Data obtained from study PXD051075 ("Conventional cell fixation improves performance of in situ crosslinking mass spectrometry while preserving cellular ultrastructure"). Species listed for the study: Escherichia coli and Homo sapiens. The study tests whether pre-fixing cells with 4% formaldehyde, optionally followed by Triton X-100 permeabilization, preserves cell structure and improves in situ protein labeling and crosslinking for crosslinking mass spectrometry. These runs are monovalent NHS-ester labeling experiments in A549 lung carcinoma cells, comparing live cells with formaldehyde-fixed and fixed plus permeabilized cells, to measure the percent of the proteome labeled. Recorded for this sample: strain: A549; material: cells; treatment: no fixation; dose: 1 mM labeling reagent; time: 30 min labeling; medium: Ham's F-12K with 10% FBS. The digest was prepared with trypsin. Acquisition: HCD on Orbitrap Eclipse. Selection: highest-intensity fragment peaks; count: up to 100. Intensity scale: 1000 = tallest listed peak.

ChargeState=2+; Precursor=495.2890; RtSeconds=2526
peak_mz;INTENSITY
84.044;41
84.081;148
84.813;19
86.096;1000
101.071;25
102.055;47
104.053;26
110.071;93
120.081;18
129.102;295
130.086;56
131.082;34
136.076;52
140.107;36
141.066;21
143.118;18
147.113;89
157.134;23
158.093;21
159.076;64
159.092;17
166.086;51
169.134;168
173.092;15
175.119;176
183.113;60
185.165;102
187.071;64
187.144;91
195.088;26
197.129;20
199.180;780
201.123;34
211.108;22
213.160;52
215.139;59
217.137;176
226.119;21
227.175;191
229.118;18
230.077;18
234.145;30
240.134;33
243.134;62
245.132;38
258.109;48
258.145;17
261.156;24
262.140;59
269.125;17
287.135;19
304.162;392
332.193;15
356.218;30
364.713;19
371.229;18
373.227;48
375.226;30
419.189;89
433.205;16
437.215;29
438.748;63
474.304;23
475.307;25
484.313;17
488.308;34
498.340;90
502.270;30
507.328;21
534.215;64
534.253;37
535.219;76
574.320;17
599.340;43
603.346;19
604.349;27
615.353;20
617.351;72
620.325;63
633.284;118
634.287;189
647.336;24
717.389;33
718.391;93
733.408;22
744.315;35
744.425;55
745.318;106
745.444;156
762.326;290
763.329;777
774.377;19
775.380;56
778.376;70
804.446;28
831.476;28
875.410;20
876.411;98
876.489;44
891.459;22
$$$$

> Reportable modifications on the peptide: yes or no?
Modifications to report: none.

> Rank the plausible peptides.
LMKEILDK
Reliability: 0.99

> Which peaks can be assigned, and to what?
84.044 = imm(E-H2O), 84.081 = imm(K-NH3), 86.096 = imm(L/I), 102.055 = imm(E), 104.053 = imm(M), 129.102 = y1-H2O+, 130.086 = y1-NH3+, 147.113 = y1+, 217.137 = a2+, 245.132 = b2+, 262.140 = y2+, 356.218 = internal-EIL, 364.713 = y6-NH3++, 371.229 = internal-KEI, 373.227 = b3+, 375.226 = y3+, 438.748 = y7++, 484.313 = internal-KEIL, 488.308 = y4+, 502.270 = b4+, 599.340 = y5-H2O+, 615.353 = b5+, 617.351 = y5+, 745.444 = y6+, 876.489 = y7+

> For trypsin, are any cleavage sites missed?
Missed cleavage count: 1; located after K3.

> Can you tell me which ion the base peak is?
m/z 86.096 corresponds to imm(L/I), i.e. the immonium ion of leucine or isoleucine.